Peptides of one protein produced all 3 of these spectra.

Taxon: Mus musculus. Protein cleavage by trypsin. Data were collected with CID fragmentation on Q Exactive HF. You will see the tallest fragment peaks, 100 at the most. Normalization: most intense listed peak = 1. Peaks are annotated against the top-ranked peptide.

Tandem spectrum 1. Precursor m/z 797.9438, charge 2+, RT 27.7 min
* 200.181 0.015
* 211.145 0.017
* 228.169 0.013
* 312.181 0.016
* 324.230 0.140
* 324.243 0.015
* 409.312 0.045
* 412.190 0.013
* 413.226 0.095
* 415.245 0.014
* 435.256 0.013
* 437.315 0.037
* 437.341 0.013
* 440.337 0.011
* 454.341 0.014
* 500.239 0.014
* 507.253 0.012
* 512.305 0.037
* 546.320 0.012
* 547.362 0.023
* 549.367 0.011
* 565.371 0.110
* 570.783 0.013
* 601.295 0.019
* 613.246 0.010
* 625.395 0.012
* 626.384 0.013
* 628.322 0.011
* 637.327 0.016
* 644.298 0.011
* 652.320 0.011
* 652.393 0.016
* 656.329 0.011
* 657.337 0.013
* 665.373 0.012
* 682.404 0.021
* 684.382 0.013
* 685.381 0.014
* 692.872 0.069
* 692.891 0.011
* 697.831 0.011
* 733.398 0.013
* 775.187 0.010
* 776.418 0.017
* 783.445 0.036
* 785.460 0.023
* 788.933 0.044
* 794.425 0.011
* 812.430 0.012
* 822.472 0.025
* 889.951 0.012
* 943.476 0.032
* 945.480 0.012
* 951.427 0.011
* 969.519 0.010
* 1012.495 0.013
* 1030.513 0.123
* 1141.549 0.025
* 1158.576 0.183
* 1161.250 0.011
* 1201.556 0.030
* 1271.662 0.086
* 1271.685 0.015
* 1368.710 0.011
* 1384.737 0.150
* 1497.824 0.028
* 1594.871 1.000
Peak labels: b2+ 211.145, y2+ 312.181, b3+ 324.230, y3+ 413.226, b4+ 437.315, y9-NH3++ 507.253, b5-H2O+ 547.362, b5+ 565.371, y10-H2O++ 570.783, b6+ 652.393, y6-NH3+ 665.373, y6+ 682.404, y12++ 692.872, y7+ 783.445, parent-H2O++ 788.933, b7-H2O+ 794.425, b7+ 812.430, y8+ 943.476, y9-H2O+ 1012.495, y9+ 1030.513, y10-NH3+ 1141.549, y10+ 1158.576, y11+ 1271.662, y12+ 1384.737, y13+ 1497.824, parent+ 1594.871
Suggested sequence: PILLQSC(+57.02)TGLVTHR - 99%

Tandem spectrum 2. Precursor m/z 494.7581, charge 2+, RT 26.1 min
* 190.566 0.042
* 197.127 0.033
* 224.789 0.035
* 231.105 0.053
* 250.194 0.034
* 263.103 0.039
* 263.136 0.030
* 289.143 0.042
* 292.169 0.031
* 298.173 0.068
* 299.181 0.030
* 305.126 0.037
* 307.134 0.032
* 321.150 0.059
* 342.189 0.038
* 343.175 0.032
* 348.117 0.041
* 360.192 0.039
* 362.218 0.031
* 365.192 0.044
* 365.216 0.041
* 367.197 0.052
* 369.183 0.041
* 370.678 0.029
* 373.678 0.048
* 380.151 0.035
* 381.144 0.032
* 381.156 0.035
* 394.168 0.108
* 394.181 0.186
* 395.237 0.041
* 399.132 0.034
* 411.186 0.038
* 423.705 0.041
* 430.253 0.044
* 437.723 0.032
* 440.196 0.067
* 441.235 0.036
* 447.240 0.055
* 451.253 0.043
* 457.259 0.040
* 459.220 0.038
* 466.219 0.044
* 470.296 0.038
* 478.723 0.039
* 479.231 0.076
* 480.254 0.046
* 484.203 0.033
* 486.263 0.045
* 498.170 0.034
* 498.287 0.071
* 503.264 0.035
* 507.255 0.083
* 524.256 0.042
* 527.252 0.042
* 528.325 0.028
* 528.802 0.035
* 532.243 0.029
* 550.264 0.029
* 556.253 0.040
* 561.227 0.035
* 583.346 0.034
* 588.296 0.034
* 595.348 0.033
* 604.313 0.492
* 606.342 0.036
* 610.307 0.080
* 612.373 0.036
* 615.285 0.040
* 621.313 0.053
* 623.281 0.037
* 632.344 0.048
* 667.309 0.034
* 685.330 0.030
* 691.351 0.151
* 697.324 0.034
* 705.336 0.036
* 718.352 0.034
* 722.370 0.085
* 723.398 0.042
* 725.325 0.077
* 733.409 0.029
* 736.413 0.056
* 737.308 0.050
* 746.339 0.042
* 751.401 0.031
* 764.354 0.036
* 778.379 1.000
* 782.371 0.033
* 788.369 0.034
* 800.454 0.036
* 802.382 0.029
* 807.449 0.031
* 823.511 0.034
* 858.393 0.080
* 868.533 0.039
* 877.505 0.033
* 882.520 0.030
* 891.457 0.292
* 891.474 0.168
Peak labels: b3+ 298.173, b4-H2O+ 367.197, y3+ 394.181, y8-NH3++ 437.723, y4+ 507.255, b6+ 595.348, y5+ 604.313, y6+ 691.351, y7+ 778.379, y8+ 891.457
Suggested sequence: PISSPLC(+57.02)SK - 99%

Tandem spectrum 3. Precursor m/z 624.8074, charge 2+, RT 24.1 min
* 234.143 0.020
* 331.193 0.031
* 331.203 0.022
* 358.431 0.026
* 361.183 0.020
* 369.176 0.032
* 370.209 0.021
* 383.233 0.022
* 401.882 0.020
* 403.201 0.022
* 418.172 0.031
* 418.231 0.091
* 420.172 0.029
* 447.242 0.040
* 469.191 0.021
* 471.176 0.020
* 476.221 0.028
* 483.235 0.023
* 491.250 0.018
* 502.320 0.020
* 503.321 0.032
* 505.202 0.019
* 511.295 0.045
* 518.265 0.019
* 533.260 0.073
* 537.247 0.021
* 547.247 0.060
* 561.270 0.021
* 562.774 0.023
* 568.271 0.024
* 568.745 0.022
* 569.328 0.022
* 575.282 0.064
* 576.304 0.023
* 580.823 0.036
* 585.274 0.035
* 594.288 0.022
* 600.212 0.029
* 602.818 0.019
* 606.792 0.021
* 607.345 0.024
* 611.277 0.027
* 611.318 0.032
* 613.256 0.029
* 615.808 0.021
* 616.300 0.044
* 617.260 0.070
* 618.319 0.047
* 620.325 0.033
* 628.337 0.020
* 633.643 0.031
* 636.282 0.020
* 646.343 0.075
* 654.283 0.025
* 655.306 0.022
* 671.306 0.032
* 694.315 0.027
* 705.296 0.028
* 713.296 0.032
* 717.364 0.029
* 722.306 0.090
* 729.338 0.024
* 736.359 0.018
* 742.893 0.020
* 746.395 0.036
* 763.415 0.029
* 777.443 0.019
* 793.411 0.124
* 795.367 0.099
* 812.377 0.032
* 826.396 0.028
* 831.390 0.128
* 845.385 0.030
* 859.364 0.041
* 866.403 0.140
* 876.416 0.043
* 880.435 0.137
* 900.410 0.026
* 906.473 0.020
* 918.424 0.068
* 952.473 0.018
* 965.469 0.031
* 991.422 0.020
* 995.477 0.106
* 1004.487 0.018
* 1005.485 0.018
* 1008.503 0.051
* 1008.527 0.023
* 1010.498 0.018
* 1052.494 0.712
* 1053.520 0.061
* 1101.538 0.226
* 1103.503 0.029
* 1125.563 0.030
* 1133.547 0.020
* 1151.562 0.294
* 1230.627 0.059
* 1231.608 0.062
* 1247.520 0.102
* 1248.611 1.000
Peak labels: y2+ 234.143, b4+ 369.176, y4+ 418.231, y5+ 533.260, b6-H2O+ 585.274, parent-H2O++ 615.808, parent-NH3++ 616.300, y6-H2O+ 628.337, y6+ 646.343, y7+ 793.411, b8+ 831.390, y8+ 880.435, b9-H2O+ 900.410, b9+ 918.424, y9+ 995.477, y10+ 1052.494, y11-H2O+ 1133.547, y11+ 1151.562, parent+ 1248.611
Suggested sequence: PVGDSFLDSPSK - 99%

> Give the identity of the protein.
Supervillin (Svil, Q8K4L3).